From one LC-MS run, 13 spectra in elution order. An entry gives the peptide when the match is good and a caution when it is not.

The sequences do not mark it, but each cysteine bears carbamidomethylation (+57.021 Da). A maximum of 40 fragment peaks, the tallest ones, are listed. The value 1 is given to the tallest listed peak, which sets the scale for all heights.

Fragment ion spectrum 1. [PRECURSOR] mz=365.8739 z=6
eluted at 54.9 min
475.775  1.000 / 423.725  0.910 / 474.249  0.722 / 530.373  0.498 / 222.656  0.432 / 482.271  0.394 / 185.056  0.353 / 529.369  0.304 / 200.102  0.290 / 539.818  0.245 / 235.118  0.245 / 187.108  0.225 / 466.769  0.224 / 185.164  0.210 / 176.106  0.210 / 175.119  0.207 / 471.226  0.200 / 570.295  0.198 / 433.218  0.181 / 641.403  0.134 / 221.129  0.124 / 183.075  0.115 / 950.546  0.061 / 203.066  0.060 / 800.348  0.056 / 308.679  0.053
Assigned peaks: 203.07: a2, 466.77: y9-18^2+, 475.78: y9^2+, 482.27: y4, 539.82: y10^2+, 800.35: b7, 950.55: y9
Match: DDVERGQVLVKPGSVKPHTK picked at isotope +1
How sure: low, 60%
Runners-up: -

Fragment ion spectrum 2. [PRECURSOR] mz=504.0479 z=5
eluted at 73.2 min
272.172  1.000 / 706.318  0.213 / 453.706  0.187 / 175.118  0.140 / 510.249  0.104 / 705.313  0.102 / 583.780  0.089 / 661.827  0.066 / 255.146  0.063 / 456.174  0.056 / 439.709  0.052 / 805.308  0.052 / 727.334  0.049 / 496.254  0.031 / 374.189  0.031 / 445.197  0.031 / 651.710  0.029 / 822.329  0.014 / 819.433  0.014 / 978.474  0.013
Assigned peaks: 175.12: y1, 255.15: y2-17, 272.17: y2, 445.20: b8-17^2+, 453.71: b8^2+, 456.17: internal-PEND, 510.25: b9^2+, 583.78: b10^2+, 661.83: b12^2+, 727.33: y6
Match: KHTSDEAHIFVGVQTHPENDPR picked at isotope +2
How sure: fairly high, 90%
Runners-up: -
Order not shown by the fragments: K1-H8, V11-G12, V13-H16, P17-D20

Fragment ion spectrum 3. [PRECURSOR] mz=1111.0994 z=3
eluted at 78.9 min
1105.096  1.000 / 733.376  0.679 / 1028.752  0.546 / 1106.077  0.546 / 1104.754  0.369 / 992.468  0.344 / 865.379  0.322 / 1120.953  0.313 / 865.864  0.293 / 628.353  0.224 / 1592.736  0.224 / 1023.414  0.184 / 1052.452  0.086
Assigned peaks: 733.38: y7, 865.38: y16^2+, 992.47: y10, 1028.75: y29^3+, 1052.45: y20^2+, 1104.75: prec-18^3+, 1105.10: prec-17^3+, 1120.95: y21^2+
Match: MDHGSMQGMDHGAMDHSMMNHGSDAPTTTSR picked at isotope +1
How sure: low, 55%
Runners-up: -

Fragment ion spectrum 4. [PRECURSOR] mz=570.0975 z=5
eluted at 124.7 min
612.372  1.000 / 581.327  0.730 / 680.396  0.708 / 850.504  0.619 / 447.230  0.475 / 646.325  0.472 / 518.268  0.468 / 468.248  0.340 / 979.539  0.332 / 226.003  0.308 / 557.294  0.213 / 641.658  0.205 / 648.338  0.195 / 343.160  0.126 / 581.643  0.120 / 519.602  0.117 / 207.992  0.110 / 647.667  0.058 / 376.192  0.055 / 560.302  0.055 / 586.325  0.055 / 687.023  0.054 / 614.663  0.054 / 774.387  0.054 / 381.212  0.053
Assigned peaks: 376.19: y3, 447.23: y4, 518.27: y5, 519.60: b14^3+, 557.29: b15^3+, 646.33: y6, 774.39: y7
Match: REDRPTSSKPSAPFITSTLQQAASNR picked at isotope +1
How sure: fairly high, 90%
Runners-up: -
Order not shown by the fragments: R1-F14, T16-L19, S24-R26

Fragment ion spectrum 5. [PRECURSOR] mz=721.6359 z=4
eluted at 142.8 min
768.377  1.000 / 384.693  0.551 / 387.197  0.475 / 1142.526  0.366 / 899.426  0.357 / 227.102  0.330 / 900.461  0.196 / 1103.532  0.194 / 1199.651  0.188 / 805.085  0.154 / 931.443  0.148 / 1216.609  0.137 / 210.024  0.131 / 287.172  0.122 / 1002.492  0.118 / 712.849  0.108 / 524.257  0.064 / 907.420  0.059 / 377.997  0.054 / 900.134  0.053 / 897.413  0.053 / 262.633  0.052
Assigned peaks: 227.10: internal-EP, 262.63: y4^2+, 287.17: internal-TGK, 384.69: y6^2+, 387.20: y3, 524.26: y4, 768.38: y6, 897.41: y7, 900.13: y24^3+, 900.46: y24^3+ M+1, 907.42: y16^2+
Match: AITGKPIKFIGMGEKTEALEPFHPDR picked at isotope +1
How sure: low, 60%
Runners-up: -

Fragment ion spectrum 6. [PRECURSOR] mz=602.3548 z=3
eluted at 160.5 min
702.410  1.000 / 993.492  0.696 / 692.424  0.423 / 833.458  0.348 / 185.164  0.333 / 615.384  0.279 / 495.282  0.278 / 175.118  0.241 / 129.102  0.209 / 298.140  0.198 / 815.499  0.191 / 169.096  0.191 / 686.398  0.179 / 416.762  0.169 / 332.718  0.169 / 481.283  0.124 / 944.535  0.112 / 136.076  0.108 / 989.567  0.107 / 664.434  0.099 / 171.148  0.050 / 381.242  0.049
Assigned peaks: 129.10: y1-18, 169.10: internal-PA, 298.14: internal-PAE, 495.28: b8^2+, 615.38: y7, 664.43: a5, 692.42: b5, 702.41: y8, 815.50: y9, 944.54: y10, 989.57: b8
Match: RFKLFPAEISGGVAAIK picked at isotope +1
How sure: fairly high, 90%
Runners-up: -
Order not shown by the fragments: R1-F5, P6-A7, G11-K17

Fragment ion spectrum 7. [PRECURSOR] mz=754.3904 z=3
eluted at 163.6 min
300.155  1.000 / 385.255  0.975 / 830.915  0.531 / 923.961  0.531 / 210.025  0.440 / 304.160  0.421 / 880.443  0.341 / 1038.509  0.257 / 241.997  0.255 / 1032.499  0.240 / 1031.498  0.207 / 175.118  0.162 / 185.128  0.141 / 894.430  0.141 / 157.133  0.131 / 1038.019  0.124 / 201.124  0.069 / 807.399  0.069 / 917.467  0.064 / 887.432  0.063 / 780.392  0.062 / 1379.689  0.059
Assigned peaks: 157.13: a2, 175.12: y1, 185.13: b2, 201.12: internal-LS, 300.16: b3, 385.26: y3, 780.39: y14^2+, 830.92: y15^2+, 880.44: b17^2+, 923.96: y17^2+, 1031.50: y9, 1032.50: y9 M+1, 1038.02: y19^2+
Match: IADLSVTCAALLHHAEGDPLR picked at isotope +2
How sure: high, 99%
Runners-up: -
Order not shown by the fragments: I1-A2, S5-V6, C8-L12, H13-G17, P19-L20

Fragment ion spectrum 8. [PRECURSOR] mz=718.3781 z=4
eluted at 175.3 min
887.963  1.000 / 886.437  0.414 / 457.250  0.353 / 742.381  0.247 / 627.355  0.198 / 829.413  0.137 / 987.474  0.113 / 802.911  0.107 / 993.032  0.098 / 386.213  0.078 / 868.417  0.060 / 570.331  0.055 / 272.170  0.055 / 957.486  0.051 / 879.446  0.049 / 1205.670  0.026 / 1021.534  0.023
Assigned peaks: 272.17: y2, 386.21: y3, 457.25: y4, 570.33: y5, 627.36: y6, 742.38: y7, 802.91: b15^2+, 829.41: y8, 868.42: y9-18, 879.45: b17-17^2+, 886.44: y9, 887.96: b17^2+, 993.03: b19^2+, 1021.53: b20^2+
Match: GYIAENHGAPLRLPDLGPIGSN(deam)GLANPR
How sure: very low, 35%
Runners-up: GYIAENHGAPLRIPDLGPIGSN(deam)GLANPR (very low, 35%); GYLAENHGAPLRLPDLGPIGSN(deam)GLANPR (very low, 15%); GYIAENHGAPLRIPDLGPLGSN(deam)GLANPR (very low, 5%)
Leucine and isoleucine cannot be told apart here.

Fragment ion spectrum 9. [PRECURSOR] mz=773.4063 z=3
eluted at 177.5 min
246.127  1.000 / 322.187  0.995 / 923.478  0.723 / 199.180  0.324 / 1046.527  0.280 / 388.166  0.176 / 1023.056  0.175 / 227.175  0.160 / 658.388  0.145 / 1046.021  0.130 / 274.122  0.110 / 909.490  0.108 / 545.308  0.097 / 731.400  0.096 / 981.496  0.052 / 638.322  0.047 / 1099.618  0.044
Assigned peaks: 199.18: a2, 227.18: b2, 545.31: y5, 658.39: y6, 981.50: y18^2+, 1046.02: y19^2+, 1046.53: y19^2+ M+1
Match: ILEANYGELKDNDALIDAAIR picked at isotope +1
How sure: low, 60%
Runners-up: CINLLENPHQGEILVAGEALK (very low, 5%)
More than one sequence is compatible with the scan.

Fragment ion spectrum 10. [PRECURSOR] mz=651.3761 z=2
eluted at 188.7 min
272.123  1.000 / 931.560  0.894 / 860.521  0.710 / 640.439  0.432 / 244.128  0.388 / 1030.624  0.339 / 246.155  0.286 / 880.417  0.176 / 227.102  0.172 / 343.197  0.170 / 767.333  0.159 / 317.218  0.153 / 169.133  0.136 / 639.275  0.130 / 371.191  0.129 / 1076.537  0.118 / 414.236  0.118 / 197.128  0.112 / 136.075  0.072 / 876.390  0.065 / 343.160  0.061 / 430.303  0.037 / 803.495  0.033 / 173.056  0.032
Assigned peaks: 136.08: imm Y, 173.06: b2, 244.13: a3, 272.12: b3, 317.22: y3, 343.20: a4, 371.19: b4, 430.30: y4, 640.44: y6, 803.50: y7, 860.52: y8, 931.56: y9, 1030.62: y10
Match: N(deam)GVVAGYPLIGLK
How sure: low, 50%
Runners-up: N(deam)GVVAGYPLLGLK (low, 50%)
Leucine and isoleucine cannot be told apart here.

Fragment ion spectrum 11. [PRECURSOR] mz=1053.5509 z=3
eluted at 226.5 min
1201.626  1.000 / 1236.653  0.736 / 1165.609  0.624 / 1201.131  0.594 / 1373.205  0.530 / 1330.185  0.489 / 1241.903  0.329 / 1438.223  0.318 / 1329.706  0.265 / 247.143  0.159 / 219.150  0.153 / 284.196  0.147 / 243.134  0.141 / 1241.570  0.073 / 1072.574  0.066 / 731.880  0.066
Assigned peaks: 219.15: internal-VF-28, 243.13: internal-LE, 247.14: internal-VF, 284.20: b3, 1072.57: y18^2+, 1165.61: y20^2+, 1201.13: y21^2+, 1201.63: y21^2+ M+1, 1236.65: y22^2+, 1329.71: y23^2+, 1373.21: y24^2+
Match: AVLESWAAGEWFTSRPAIADKYTLTVFK picked at isotope +1
How sure: fairly high, 90%
Runners-up: -
Order not shown by the fragments: A1-L3, G9-E10, W11-K28

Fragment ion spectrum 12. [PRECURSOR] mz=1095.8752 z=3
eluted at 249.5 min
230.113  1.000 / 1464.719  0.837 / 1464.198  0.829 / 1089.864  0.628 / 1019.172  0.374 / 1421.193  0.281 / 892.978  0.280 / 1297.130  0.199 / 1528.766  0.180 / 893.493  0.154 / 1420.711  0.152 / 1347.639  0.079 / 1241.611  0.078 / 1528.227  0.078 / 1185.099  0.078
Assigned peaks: 230.11: b2, 1019.17: y28^3+, 1089.86: prec-17^3+, 1297.13: y24-17^2+, 1347.64: y13, 1420.71: y26^2+, 1464.20: y27^2+
Match: TQKSTEEIEELIASLQHGTQQVANAMQGSR picked at isotope +1
How sure: very low, 30%
Runners-up: TQKSTEEIEELIASLQ(deam)HGTQQVANAMQGSR (very low, 15%)
The extra dalton could be deamidation or an isotope peak.

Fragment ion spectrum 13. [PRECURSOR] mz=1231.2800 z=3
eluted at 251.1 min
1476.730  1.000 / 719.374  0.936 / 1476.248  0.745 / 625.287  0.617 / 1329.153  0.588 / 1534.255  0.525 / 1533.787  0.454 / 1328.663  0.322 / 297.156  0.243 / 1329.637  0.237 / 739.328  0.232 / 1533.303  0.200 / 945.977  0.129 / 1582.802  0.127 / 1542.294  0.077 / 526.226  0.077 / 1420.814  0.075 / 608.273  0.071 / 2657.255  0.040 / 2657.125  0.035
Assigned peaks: 297.16: internal-PAQ, 526.23: b6, 608.27: b7-17, 625.29: b7, 719.37: y6, 739.33: b8, 1328.66: y24^2+, 1476.25: y27^2+, 1533.30: y28^2+, 1582.80: y29^2+
Match: GGDPAQVNPVVPVQLIVDHSLAVECGGFDPQAFEK picked at isotope +2
How sure: low, 60%
Runners-up: -

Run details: Origin (species): Pseudomonas putida KT2440. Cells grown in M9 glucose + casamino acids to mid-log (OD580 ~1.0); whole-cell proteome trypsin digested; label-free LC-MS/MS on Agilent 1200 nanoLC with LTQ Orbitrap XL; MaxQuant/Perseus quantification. Experimental condition: strain: PaW85 (KT2440 isogenic); material: whole cells; genotype: truA deletion; medium: M9 glucose + casamino acids; time: mid-log phase. Enzymatic digestion was performed using trypsin. MS/MS acquired on LTQ Orbitrap XL.